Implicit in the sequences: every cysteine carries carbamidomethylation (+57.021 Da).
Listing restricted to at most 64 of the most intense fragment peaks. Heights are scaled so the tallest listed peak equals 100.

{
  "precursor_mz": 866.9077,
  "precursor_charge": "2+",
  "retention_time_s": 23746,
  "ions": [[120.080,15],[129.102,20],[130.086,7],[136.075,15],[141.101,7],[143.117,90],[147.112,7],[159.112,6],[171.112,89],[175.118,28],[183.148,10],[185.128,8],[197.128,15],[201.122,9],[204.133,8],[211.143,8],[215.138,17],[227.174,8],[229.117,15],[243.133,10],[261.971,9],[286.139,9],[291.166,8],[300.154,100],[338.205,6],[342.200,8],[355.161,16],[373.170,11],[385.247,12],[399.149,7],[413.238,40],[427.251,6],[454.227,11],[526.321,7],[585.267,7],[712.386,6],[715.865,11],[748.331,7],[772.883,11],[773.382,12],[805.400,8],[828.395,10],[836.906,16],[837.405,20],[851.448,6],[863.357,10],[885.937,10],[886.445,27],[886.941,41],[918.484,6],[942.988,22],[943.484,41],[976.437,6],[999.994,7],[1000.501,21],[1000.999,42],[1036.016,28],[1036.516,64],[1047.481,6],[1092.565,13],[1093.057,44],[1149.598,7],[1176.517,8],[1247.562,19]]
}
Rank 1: GLDSIAEAIDYMYSGK
Conf.: very strong, 99%
Mods: none | Formula: C76H117N17O27S | Calculated monoisotopic mass: 1731.8026 Da | Matched intensity: 30% | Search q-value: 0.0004 | Protein: 15-oxoprostaglandin 13-reductase (TRIADDRAFT_19171, B3RL05) | Location: 318-333 | Residues the ladder does not order: G1-L2
Peak identities:
129.102: y1-H2O
130.086: y1-NH3
136.075: imm(Y)
143.117: a2
147.112: y1
171.112: b2
204.133: y2
286.139: b3
291.166: y3
355.161: b4-H2O
373.170: b4
454.227: y4
585.267: y5
748.331: y6
863.357: y7
976.437: y8
1047.481: y9
1176.517: y10
1247.562: y11
Probably mixed in: AVEILADIVQNPLLGEAEMERER, 3+, precursor 865.79. Ions: y1 175.118, b3 300.154, b4 413.238, b5 526.321, b7 712.386

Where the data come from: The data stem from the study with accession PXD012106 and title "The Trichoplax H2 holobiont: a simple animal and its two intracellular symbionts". Source species: Trichoplax sp. H2. Sample conditions: material: whole animals. Digestion enzyme: trypsin. Tandem mass spectra were obtained on Q Exactive by means of HCD fragmentation.